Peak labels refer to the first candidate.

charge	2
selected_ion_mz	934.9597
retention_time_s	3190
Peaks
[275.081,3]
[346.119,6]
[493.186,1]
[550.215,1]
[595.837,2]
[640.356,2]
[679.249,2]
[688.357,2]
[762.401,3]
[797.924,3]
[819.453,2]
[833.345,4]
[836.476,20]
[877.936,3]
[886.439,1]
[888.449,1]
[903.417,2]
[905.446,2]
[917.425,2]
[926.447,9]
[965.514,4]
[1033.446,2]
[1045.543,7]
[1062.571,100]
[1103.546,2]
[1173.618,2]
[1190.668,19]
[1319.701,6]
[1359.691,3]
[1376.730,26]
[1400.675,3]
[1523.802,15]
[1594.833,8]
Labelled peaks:
- 275.081: b_2
- 346.119: b_3
- 493.186: b_4
- 550.215: b_5
- 595.837: y_10^2+
- 640.356: y_5
- 679.249: b_6
- 762.401: y_13^2+
- 797.924: y_14^2+
- 819.453: y_7-17
- 836.476: y_7
- 877.936: y_15^2+
- 926.447: parent-17^2+
- 965.514: y_8
- 1033.446: b_9
- 1045.543: y_9-17
- 1062.571: y_9
- 1190.668: y_10
- 1319.701: y_11
- 1359.691: y_12-17
- 1376.730: y_12
- 1523.802: y_13
- 1594.833: y_14
Candidate sequences:
1. NC(cam)AFGEKPEPVNTHLR: almost certain
Precursor mass error: +2.6 ppm | Backbone bonds with an ion: 10 of 15 | Protein match: 40S ribosomal protein S15, putative (BN1205_034990, B9PSN8) | Protein's organism: Toxoplasma gondii | Neutral mass: 1867.905 Da

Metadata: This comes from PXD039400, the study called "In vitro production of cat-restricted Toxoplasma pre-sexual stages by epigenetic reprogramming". Species in the dataset: Homo sapiens and Toxoplasma gondii RH. Experimental condition: strain: RH AP2XII-1 mAID / AP2XI-2 mAID; material: infected human foreskin fibroblast cells; genotype: AP2XII-1 and AP2XI-2 conditional double knockdown (auxin-inducible degron); treatment: indole-3-acetic acid (AP2 depletion); time: 48 h; medium: DMEM with 10% fetal bovine serum. Digestion: trypsin. The data come from Q Exactive HF.